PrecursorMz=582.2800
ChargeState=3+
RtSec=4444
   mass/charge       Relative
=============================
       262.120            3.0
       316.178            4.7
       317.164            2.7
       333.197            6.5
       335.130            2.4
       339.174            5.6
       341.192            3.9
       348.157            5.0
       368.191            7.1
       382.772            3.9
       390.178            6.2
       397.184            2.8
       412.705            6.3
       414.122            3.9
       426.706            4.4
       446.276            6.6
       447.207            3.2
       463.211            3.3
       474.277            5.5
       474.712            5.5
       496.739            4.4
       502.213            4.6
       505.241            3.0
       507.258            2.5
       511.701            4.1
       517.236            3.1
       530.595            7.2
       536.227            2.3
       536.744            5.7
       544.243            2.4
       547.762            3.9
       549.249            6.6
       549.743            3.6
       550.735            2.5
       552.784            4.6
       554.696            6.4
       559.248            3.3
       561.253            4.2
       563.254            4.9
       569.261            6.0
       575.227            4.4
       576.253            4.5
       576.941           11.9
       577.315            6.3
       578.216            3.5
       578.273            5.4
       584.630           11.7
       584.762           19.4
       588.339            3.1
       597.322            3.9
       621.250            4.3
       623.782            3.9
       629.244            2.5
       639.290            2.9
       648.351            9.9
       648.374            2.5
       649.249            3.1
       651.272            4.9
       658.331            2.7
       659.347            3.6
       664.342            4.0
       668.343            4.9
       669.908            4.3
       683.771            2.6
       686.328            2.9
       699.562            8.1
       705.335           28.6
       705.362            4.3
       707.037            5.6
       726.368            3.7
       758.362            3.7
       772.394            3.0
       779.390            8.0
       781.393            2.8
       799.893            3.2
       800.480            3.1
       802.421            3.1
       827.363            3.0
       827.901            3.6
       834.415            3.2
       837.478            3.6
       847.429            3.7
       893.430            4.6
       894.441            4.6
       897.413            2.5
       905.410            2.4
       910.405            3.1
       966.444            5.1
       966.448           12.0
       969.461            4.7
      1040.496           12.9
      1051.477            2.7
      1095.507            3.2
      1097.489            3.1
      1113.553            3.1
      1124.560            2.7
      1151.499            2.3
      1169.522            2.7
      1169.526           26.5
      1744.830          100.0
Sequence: QGS[-18.0106]LHEAFNMAMLWK
Reliability: low
Not ruled out: QGSLHE[-18.0106]AFNMAMLWK [very low]
The site of the modification is ambiguous.
Protein: Pyruvate dehydrogenase E1 component subunit alpha (pdhA, A0A1M5GET3)
Protein positions: 152-166
Species: Flavobacterium johnsoniae
Observed mass: 1743.818 Da
Assignments for the leading candidate:
m/z 333.197: y2
m/z 446.276: y3
m/z 577.315: y4
m/z 648.351: y5
m/z 779.390: y6
m/z 893.430: y7
m/z 1040.496: y8
m/z 368.191: b4
m/z 705.335: b7
m/z 426.706: b8++
m/z 966.444: b9
m/z 1097.489: b10
m/z 549.249: b10++
m/z 584.762: b11++
m/z 547.762: y9-NH3++
m/z 799.893: y14-H2O++
m/z 474.712: b9-H2O++
m/z 1151.499: b11-NH3
m/z 576.253: b11-NH3++
m/z 1744.830: parent
m/z 348.157: int EAF
m/z 447.207: int MAML
m/z 894.441: y7 13C

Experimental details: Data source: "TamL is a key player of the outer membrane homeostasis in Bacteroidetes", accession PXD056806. Species: Flavobacterium johnsoniae. Sample conditions: medium: CYE medium. The protease used was trypsin. Instrument of acquisition: timsTOF Pro.